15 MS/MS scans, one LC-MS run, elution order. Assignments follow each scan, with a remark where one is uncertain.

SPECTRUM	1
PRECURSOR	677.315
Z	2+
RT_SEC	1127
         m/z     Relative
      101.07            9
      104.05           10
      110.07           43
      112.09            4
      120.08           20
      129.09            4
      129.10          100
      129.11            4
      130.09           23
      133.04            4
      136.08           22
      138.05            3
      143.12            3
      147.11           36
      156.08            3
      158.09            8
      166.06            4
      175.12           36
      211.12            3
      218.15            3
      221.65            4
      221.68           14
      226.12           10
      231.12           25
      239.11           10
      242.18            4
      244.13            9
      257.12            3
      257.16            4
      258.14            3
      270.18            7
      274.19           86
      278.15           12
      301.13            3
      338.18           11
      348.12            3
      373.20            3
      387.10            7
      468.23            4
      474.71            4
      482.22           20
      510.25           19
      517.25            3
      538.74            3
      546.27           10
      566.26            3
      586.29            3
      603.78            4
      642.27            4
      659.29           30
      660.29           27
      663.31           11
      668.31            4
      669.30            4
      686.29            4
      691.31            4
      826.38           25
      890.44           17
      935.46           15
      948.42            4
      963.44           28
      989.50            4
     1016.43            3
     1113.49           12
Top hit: FDKHYEQQMK 99%
Modifications: none
Protein match: Sulfotransferase 1E1 (SULT1E1, P49888)
Location: 275-284
Stretches of unproven order: E6-Q7
Fragment annotation:
ion	m/z
y(1)	147.11
y(2)	278.15
y(5)	663.31
y(6)	826.38
y(7)	963.44
y(7)++	482.22
y(8)++	546.27
y(9)++	603.78
b(7)	948.42
b(7)++	474.71
b(8)++	538.74
y(1)-H2O	129.10
y(1)-NH3	130.09
y(4)-NH3	517.25
b(4)-H2O	510.25
precursor-H2O++	668.31
imm. Q	101.07
imm. M	104.05
imm. H	110.07
imm. F	120.08
imm. Y	136.08

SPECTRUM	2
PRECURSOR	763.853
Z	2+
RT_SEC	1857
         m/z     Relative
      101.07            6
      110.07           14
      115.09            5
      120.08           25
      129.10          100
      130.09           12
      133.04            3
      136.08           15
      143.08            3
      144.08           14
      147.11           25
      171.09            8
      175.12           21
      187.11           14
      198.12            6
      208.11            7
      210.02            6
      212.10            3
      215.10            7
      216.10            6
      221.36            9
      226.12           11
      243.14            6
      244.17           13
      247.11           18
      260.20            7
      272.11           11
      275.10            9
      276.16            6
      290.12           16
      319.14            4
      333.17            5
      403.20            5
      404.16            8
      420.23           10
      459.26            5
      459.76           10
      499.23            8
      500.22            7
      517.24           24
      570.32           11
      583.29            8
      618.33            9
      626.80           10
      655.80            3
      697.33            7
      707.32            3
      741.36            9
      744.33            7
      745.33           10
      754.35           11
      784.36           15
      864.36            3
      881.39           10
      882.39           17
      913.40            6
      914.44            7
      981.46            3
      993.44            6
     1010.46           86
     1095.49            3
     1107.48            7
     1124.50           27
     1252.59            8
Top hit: IC[Carbamidomethyl]KN[Deamidated]PESNYC[Carbamidomethyl]LK 85% / IC[Carbamidomethyl]KNPESNYC[Carbamidomethyl]LK picked at isotope +1 10%
The 1 Da shift has two readings: isotope or deamidation.
Modifications: carbamidomethylation on C2, deamidation on N4 and carbamidomethylation on C10
Stretches of unproven order: I1-N4
Fragment annotation (first sequence):
ion	m/z
y(1)	147.11
y(2)	260.20
y(3)	420.23
y(4)	583.29
y(5)	697.33
y(6)	784.36
y(7)	913.40
y(8)	1010.46
b(4)	517.24
b(9)	1107.48
y(1)-H2O	129.10
y(1)-NH3	130.09
y(3)-NH3	403.20
y(8)-NH3	993.44
b(4)-H2O	499.23
b(4)-NH3	500.22
internal C[Carbamidomethyl]KN[Deamidated]	404.16
imm. C(cam)	133.04
imm. Y	136.08

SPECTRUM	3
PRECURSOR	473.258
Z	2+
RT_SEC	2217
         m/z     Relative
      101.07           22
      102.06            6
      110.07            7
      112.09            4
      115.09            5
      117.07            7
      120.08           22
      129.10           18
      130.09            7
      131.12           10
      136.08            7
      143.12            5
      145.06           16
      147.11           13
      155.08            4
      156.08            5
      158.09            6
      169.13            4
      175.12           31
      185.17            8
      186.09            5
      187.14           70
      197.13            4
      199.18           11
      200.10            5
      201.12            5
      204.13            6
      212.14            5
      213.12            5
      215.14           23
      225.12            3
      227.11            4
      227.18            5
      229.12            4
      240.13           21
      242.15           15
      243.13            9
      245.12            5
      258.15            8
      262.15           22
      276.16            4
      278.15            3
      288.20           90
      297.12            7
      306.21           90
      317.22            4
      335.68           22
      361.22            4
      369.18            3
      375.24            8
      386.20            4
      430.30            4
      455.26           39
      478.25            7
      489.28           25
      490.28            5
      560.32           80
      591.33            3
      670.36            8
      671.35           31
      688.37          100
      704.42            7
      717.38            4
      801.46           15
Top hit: [Carbamyl]-TIQANLSR 99%
Modifications: carbamylation on the N-terminus
Protein match: Peroxisomal sarcosine oxidase (PIPOX, Q9P0Z9)
Location: 105-112
Stretches of unproven order: none
Fragment annotation:
ion	m/z
y(1)	175.12
y(2)	262.15
y(3)	375.24
y(4)	489.28
y(5)	560.32
y(6)	688.37
y(7)	801.46
b(1)	145.06
b(2)	258.15
b(3)	386.20
y(1)-NH3	158.09
y(2)-NH3	245.12
y(6)-H2O	670.36
y(6)-NH3	671.35
y(6)-H2O++	335.68
b(2)-H2O	240.13
b(3)-NH3	369.18
a(1)	117.07
internal AN	186.09
internal QA	200.10
internal LS	201.12
internal IQ	242.15
imm. Q	101.07
imm. R-NH3	112.09

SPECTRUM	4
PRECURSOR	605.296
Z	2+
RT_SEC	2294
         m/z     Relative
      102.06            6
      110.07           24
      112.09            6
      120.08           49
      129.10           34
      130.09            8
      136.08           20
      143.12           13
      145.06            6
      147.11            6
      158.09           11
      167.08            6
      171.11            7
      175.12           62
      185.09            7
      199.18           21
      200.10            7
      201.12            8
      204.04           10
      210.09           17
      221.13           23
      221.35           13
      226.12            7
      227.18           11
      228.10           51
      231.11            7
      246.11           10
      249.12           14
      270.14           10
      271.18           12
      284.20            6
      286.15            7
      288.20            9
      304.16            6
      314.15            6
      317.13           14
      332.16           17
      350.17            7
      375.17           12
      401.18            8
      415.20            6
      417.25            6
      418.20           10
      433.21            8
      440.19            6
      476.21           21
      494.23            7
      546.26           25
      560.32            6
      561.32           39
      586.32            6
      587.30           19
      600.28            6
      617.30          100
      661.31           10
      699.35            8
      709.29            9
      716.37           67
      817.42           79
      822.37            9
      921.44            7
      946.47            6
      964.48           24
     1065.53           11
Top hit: [Carbamyl]-TTFTVAQNER 99%
Modifications: carbamylation on the N-terminus
Stretches of unproven order: Q7-N8
Fragment annotation:
ion	m/z
y(1)	175.12
y(2)	304.16
y(4)	546.26
y(5)	617.30
y(6)	716.37
y(7)	817.42
y(8)	964.48
y(9)	1065.53
b(1)	145.06
b(2)	246.11
b(4)	494.23
y(1)-NH3	158.09
y(2)-H2O	286.15
y(3)-NH3	401.18
y(5)-NH3	600.28
y(6)-NH3	699.35
y(6)-NH3++	350.17
y(8)-H2O	946.47
b(2)-H2O	228.10
b(3)-H2O	375.17
b(4)-H2O	476.21
internal VA-CO	143.12
internal VA	171.11
internal AQ	200.10
internal TV	201.12
internal TF-CO	221.13
internal TF-H2O	231.11
internal TF	249.12
imm. E	102.06
imm. R-NH3	112.09
imm. F	120.08

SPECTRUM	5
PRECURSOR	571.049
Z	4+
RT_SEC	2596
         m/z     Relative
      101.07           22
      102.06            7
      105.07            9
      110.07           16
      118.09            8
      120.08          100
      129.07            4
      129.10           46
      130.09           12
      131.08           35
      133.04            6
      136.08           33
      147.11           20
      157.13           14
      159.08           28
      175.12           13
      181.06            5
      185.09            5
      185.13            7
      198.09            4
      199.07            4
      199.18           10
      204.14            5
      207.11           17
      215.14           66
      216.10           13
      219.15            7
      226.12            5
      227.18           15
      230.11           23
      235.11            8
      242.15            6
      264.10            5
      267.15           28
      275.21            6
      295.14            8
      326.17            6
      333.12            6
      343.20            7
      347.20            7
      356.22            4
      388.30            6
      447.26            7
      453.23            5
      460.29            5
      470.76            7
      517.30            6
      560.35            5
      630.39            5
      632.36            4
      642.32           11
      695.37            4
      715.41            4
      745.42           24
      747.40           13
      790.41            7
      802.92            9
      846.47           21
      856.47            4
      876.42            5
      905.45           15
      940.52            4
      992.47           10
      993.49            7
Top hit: SAALQSTQSQEEFKLEDLKK picked at isotope +1 90%
Modifications: none
Protein match: Axin interactor, dorsalization-associated protein (AIDA, Q96BJ3)
Location: 74-93
Stretches of unproven order: S1-A2, Q5-Q8, S9-L15, E16-L18
Fragment annotation:
ion	m/z
y(1)	147.11
y(2)	275.21
y(5)	632.36
y(12)++	747.40
b(2)	159.08
b(3)	230.11
b(4)	343.20
y(1)-H2O	129.10
y(1)-NH3	130.09
y(11)-NH3++	695.37
y(13)-NH3++	802.92
a(2)	131.08
imm. Q	101.07
imm. E	102.06
imm. F	120.08

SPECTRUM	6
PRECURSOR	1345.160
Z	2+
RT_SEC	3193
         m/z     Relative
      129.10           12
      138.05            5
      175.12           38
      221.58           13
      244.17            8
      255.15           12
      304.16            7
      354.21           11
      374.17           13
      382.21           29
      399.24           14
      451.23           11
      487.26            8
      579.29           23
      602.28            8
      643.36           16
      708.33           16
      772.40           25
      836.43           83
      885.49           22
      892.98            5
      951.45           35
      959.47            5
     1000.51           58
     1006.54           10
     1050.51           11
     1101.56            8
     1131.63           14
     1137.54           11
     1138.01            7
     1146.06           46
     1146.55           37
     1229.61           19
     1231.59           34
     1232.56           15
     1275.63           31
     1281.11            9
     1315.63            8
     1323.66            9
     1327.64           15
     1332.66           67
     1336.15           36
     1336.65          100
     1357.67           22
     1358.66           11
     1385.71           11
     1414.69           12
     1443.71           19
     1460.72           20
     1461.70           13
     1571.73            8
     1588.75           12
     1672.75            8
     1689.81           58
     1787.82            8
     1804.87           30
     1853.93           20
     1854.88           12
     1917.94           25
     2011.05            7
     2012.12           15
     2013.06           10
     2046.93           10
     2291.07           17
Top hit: KVGNPFELDTQQGPQVDKEQFER 99%
Modifications: none
Protein match: Aldehyde dehydrogenase X, mitochondrial (ALDH1B1, P30837)
Location: 347-369
Stretches of unproven order: G3-N4, P5-F6, P14-Q15
Fragment annotation:
ion	m/z
y(1)	175.12
y(2)	304.16
y(3)	451.23
y(4)	579.29
y(5)	708.33
y(6)	836.43
y(7)	951.45
y(8)	1050.51
y(10)	1275.63
y(11)	1332.66
y(12)	1460.72
y(13)	1588.75
y(14)	1689.81
y(15)	1804.87
y(16)	1917.94
y(16)++	959.47
y(19)	2291.07
y(19)++	1146.06
y(21)++	1231.59
y(22)++	1281.11
b(4)	399.24
b(6)	643.36
b(7)	772.40
b(8)	885.49
b(9)	1000.51
b(10)	1101.56
b(11)	1229.61
b(12)	1357.67
b(13)	1414.69
b(17)	1853.93
y(11)-NH3	1315.63
y(13)-NH3	1571.73
y(15)-NH3	1787.82
y(19)-NH3++	1137.54
b(4)-NH3	382.21
precursor-H2O++	1336.15
precursor-NH3++	1336.65
internal PFE	374.17
internal PFEL	487.26
internal PFELD	602.28

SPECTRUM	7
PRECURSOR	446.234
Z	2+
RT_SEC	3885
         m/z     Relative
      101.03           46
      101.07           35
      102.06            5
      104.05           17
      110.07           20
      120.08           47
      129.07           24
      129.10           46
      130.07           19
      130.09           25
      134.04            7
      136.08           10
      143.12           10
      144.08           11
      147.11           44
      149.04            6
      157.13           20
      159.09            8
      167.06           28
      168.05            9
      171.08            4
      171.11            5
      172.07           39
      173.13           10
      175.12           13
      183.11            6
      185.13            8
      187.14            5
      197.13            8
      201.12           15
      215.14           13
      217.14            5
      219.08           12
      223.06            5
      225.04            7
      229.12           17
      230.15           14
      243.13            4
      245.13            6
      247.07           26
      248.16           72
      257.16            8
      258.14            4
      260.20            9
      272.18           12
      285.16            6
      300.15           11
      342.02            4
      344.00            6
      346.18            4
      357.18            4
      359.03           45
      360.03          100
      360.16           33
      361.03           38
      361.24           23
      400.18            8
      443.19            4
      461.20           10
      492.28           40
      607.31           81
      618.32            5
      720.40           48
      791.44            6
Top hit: [Carbamyl]-GALDMLTK 99%
Modifications: carbamylation on the N-terminus
Protein match: L-xylulose reductase (DCXR, Q7Z4W1)
Location: 154-161
Stretches of unproven order: none
Fragment annotation:
ion	m/z
y(1)	147.11
y(2)	248.16
y(3)	361.24
y(4)	492.28
y(5)	607.31
y(6)	720.40
y(7)	791.44
b(1)	101.03
b(2)	172.07
b(3)	285.16
b(4)	400.18
y(1)-H2O	129.10
y(1)-NH3	130.09
y(2)-H2O	230.15
a(2)	144.08
a(3)	257.16
internal ALD	300.15
internal MLT	346.18
internal LDM	360.16
internal DMLT	461.20
imm. M	104.05

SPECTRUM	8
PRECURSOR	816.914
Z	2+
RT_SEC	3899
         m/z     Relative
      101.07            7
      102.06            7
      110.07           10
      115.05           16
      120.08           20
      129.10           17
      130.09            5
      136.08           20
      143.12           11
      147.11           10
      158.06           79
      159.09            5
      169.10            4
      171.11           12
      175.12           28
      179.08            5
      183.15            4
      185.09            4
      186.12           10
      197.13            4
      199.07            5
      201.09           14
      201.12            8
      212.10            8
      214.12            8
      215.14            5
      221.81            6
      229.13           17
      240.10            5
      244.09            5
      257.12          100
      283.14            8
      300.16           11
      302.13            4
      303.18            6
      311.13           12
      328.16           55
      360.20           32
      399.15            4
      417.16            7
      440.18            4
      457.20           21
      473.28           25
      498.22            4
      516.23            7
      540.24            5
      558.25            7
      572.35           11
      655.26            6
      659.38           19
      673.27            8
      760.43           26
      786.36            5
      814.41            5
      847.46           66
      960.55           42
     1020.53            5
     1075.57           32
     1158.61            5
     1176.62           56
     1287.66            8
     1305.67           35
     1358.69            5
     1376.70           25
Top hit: [Carbamyl]-NVAETDLSTSVLGQR 99%
Modifications: carbamylation on the N-terminus
Protein match: 2-Hydroxyacid oxidase 1 (HAO1, Q9UJM8)
Location: 56-70
Stretches of unproven order: none
Fragment annotation:
ion	m/z
y(1)	175.12
y(2)	303.18
y(3)	360.20
y(4)	473.28
y(5)	572.35
y(6)	659.38
y(7)	760.43
y(8)	847.46
y(9)	960.55
y(10)	1075.57
y(11)	1176.62
y(12)	1305.67
y(13)	1376.70
b(1)	158.06
b(2)	257.12
b(3)	328.16
b(4)	457.20
b(5)	558.25
b(7)	786.36
y(11)-H2O	1158.61
y(12)-H2O	1287.66
y(13)-H2O	1358.69
b(2)-NH3	240.10
b(3)-NH3	311.13
b(4)-NH3	440.18
b(5)-H2O	540.24
b(6)-H2O	655.26
a(2)	229.13
internal VA-CO	143.12
internal VA	171.11
internal AE	201.09
internal LS	201.12
internal VAE	300.16
internal AET	302.13
imm. Q	101.07
imm. E	102.06

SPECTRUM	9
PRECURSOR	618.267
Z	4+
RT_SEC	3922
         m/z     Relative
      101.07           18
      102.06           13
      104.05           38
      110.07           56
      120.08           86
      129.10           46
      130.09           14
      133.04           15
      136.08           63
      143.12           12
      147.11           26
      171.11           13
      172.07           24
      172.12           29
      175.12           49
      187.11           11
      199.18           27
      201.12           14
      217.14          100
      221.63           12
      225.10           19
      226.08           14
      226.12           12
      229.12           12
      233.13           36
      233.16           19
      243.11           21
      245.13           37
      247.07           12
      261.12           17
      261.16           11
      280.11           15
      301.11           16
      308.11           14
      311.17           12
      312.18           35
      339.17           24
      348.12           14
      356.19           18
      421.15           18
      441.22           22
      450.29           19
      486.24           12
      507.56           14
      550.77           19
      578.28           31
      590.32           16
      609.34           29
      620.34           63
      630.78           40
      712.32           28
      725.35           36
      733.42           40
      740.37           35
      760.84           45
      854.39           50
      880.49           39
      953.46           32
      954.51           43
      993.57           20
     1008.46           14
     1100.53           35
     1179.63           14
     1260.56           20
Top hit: MIMDTAGNDPYC[Carbamidomethyl]FVEFHEHR picked at isotope +1 90%
Modifications: carbamidomethylation on C12
Protein match: Cytotoxic granule associated RNA binding protein TIA1 (TIA1, P31483)
Location: 38-57
Stretches of unproven order: M1-I2, M3-D9
Fragment annotation:
ion	m/z
y(1)	175.12
y(2)	312.18
y(3)	441.22
y(4)	578.28
y(5)	725.35
y(6)	854.39
y(7)	953.46
y(8)	1100.53
y(8)++	550.77
y(9)	1260.56
y(9)++	630.78
y(10)++	712.32
y(11)++	760.84
y(11)+++	507.56
b(2)	245.13
a(2)	217.14
internal GN	172.07
internal VE-CO	201.12
internal VE	229.12
internal PY-CO	233.13
internal AGN	243.11
internal MD	247.07
internal PY	261.12
internal C[Carbamidomethyl]F-CO	280.11
internal C[Carbamidomethyl]F	308.11
internal MDT	348.12
imm. E	102.06
imm. M	104.05
imm. H	110.07
imm. F	120.08
imm. C(cam)	133.04
imm. Y	136.08

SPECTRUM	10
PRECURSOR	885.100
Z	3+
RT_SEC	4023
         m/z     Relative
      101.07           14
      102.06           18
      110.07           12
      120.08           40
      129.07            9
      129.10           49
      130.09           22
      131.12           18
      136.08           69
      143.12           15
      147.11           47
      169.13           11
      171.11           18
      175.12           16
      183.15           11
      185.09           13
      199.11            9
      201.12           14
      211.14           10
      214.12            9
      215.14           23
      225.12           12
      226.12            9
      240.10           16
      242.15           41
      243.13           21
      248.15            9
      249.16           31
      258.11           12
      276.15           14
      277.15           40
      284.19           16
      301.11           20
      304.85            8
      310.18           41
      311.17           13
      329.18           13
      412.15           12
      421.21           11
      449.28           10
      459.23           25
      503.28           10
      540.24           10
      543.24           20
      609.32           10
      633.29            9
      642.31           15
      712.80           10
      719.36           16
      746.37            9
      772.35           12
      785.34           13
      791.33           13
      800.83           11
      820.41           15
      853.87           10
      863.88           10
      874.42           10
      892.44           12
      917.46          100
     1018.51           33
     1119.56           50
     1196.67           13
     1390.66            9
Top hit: LQSLDTSFLEQGDVTTPTSEQVEK picked at isotope +1 80% / LQSLDTSFLEQ[Deamidated]GDVTTPTSEQVEK 5%
The 1 Da shift has two readings: isotope or deamidation.
Protein match: Mevalonate kinase (MVK, Q03426)
Location: 67-90
Fragment annotation (first sequence):
ion	m/z
y(1)	147.11
y(2)	276.15
y(4)	503.28
y(6)	719.36
y(7)	820.41
y(8)	917.46
y(8)++	459.23
y(9)	1018.51
y(10)	1119.56
y(13)	1390.66
b(2)	242.15
b(3)	329.18
b(8)	892.44
y(1)-H2O	129.10
y(1)-NH3	130.09
b(2)-NH3	225.12
b(3)-H2O	311.17
b(8)-H2O	874.42
internal QGD	301.11
internal PTSEQ	543.24
internal PTSEQV	642.31
imm. Q	101.07
imm. E	102.06
imm. F	120.08

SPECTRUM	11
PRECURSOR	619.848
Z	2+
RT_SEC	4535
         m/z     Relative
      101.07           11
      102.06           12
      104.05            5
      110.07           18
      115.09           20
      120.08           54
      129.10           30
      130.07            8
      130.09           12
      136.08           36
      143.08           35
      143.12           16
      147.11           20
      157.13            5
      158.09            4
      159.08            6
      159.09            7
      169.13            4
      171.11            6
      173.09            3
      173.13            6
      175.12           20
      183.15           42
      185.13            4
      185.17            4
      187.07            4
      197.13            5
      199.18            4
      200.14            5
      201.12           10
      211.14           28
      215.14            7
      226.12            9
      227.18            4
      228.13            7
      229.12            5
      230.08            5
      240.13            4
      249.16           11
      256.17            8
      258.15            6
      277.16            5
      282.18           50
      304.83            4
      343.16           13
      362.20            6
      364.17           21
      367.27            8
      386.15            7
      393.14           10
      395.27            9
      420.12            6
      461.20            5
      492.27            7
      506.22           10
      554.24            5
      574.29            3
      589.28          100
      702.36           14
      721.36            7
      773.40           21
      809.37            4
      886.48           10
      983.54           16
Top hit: [Carbamyl]-VIPLAIPQC[Carbamidomethyl]GK 99%
Modifications: carbamylation on the N-terminus and carbamidomethylation on C9
Protein match: Alcohol dehydrogenase 1A (ADH1A, P07327)
Location: 90-100
Stretches of unproven order: P7-Q8, C9-G10
Fragment annotation:
ion	m/z
y(1)	147.11
y(3)	364.17
y(5)	589.28
y(6)	702.36
y(7)	773.40
y(8)	886.48
y(9)	983.54
y(9)++	492.27
b(1)	143.08
b(2)	256.17
y(1)-H2O	129.10
y(1)-NH3	130.09
a(1)	115.09
internal PLA	282.18
internal PQC[Carbamidomethyl]	386.15
internal IPLA	395.27
imm. Q	101.07

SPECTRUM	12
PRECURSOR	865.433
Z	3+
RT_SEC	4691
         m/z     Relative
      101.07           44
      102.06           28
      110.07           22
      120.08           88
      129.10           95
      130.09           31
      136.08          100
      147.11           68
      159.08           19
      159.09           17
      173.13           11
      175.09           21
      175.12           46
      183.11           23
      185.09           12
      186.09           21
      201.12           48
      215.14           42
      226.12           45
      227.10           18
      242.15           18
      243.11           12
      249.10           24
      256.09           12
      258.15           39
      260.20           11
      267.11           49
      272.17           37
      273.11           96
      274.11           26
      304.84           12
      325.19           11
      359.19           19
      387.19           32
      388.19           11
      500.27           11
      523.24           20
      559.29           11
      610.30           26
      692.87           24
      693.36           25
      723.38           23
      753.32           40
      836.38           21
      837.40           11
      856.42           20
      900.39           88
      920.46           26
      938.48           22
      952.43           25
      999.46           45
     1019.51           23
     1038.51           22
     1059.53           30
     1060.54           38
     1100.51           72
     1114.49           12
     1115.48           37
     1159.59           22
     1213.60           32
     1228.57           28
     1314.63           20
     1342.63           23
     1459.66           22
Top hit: EHPFVLQSVGGQTLTVFTESSSDK picked at isotope +1 90%
Modifications: none
Protein match: General transcription factor IIF subunit 2 (GTF2F2, P13984)
Location: 80-103
Stretches of unproven order: E1-H2, P3-V5, Q7-S8, V9-Q12, T18-E19, S22-D23
Fragment annotation:
ion	m/z
y(1)	147.11
y(3)++	175.09
y(5)	523.24
y(7)	753.32
y(8)	900.39
y(9)	999.46
y(10)	1100.51
y(11)	1213.60
y(12)	1314.63
b(2)	267.11
b(5)	610.30
b(6)	723.38
b(8)	938.48
y(1)-H2O	129.10
y(1)-NH3	130.09
b(2)-H2O	249.10
b(8)-H2O	920.46
a(1)	102.06
internal GGQ	243.11
imm. Q	101.07
imm. H	110.07
imm. F	120.08

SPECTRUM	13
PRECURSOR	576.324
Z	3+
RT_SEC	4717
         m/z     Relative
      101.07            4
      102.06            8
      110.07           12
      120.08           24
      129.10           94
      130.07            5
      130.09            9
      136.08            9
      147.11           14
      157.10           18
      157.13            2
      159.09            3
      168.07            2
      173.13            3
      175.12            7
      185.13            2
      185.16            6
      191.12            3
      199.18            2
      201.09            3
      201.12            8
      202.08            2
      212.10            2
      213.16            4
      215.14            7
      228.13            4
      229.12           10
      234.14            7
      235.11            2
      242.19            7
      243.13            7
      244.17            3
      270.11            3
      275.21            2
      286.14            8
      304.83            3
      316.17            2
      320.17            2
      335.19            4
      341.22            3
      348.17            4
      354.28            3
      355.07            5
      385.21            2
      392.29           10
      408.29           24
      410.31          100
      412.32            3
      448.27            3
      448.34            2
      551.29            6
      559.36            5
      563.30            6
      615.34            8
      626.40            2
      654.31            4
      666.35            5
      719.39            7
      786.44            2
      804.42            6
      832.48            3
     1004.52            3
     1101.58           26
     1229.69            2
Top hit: [Carbamyl]-IEVIKPGDLGVDLTSK 99%
Modifications: carbamylation on the N-terminus
Protein match: Electron transfer flavoprotein subunit beta (ETFB, P38117)
Location: 206-221
Stretches of unproven order: G7-D8, G10-V11
Fragment annotation:
ion	m/z
y(1)	147.11
y(2)	234.14
y(3)	335.19
y(4)	448.27
y(5)	563.30
y(7)	719.39
y(8)	832.48
y(10)	1004.52
y(11)	1101.58
y(11)++	551.29
y(12)++	615.34
b(1)	157.10
b(2)	286.14
b(3)	385.21
y(1)-NH3	130.09
y(3)-H2O++	159.09
a(1)	129.10
internal VI-CO	185.16
internal EV-CO	201.12
internal VI	213.16
internal LT	215.14
internal EV	229.12
internal IK	242.19
internal PGD	270.11
imm. E	102.06

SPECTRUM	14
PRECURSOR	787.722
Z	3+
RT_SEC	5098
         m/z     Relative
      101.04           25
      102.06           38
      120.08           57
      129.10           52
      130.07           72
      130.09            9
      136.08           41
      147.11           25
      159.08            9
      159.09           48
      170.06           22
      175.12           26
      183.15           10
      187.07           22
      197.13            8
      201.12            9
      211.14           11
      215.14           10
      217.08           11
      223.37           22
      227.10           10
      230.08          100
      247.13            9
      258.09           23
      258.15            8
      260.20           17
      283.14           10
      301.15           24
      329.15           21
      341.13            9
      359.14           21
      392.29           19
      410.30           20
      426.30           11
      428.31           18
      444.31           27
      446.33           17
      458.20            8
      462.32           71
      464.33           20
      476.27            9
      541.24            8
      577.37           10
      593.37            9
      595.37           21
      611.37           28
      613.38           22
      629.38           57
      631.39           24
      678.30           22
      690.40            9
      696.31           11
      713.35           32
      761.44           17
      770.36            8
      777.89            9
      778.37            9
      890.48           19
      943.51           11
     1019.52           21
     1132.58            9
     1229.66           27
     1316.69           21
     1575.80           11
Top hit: [Carbamyl]-GEVPC[Carbamidomethyl]TVTSASPLEEATLSELK 99%
Modifications: carbamylation on the N-terminus and carbamidomethylation on C5
Protein match: ATP synthase peripheral stalk subunit OSCP, mitochondrial (ATP5PO, P48047)
Location: 137-158
Stretches of unproven order: P4-V7, T8-A10, P12-L13, T17-L18, S19-E20
Fragment annotation:
ion	m/z
y(1)	147.11
y(2)	260.20
y(4)	476.27
y(6)	690.40
y(7)	761.44
y(8)	890.48
y(9)	1019.52
y(11)	1229.66
y(12)	1316.69
y(15)	1575.80
b(1)	101.04
b(2)	230.08
b(3)	329.15
y(1)-H2O	129.10
y(1)-NH3	130.09
a(3)	301.15
internal PC[Carbamidomethyl]T-H2O	341.13
internal PC[Carbamidomethyl]T	359.14
internal VPC[Carbamidomethyl]T	458.20
imm. E	102.06

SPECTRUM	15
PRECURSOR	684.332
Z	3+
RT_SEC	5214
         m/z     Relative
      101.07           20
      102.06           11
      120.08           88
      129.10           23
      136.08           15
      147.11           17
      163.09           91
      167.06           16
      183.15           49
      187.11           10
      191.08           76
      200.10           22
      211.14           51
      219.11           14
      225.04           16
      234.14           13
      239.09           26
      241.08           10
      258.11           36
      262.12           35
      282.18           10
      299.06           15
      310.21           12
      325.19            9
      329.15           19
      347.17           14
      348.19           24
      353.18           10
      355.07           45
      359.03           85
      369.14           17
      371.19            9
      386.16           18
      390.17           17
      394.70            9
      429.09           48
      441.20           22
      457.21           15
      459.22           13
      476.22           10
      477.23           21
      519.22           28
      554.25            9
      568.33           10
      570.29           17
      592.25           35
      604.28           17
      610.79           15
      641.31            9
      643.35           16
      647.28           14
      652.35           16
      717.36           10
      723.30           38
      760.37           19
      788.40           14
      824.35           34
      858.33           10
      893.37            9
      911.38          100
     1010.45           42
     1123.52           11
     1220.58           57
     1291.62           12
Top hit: [Carbamyl]-FAQEQIAPLVSTMDENSK 99%
Modifications: carbamylation on the N-terminus
Protein match: Short/branched chain specific acyl-CoA dehydrogenase, mitochondrial (ACADSB, P45954)
Location: 71-88
Stretches of unproven order: none
Fragment annotation:
ion	m/z
y(1)	147.11
y(2)	234.14
y(3)	348.19
y(4)	477.23
y(5)	592.25
y(6)	723.30
y(7)	824.35
y(8)	911.38
y(9)	1010.45
y(10)	1123.52
y(11)	1220.58
y(11)++	610.79
y(12)	1291.62
b(1)	191.08
b(2)	262.12
b(3)	390.17
b(4)	519.22
b(5)	647.28
b(6)	760.37
y(1)-H2O	129.10
y(4)-H2O	459.22
y(8)-H2O	893.37
a(1)	163.09
internal PL-CO	183.15
internal VS	187.11
internal AQ	200.10
internal PL	211.14
internal QE	258.11
internal IAP	282.18
internal PLV	310.21
internal AQE	329.15
internal EQI-H2O	353.18
internal EQI	371.19
internal QEQ	386.16
internal AQEQ	457.21
imm. Q	101.07
imm. E	102.06
imm. F	120.08

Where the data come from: Sample species: Homo sapiens. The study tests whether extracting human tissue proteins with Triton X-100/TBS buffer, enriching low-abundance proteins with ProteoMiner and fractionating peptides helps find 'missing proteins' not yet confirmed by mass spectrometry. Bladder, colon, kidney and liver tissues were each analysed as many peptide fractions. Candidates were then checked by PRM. Conditions of this sample: material: liver tissue; method: LC-MS/MS, Q Exactive HF. Proteolytic enzyme: trypsin. Method used for fragmentation: HCD.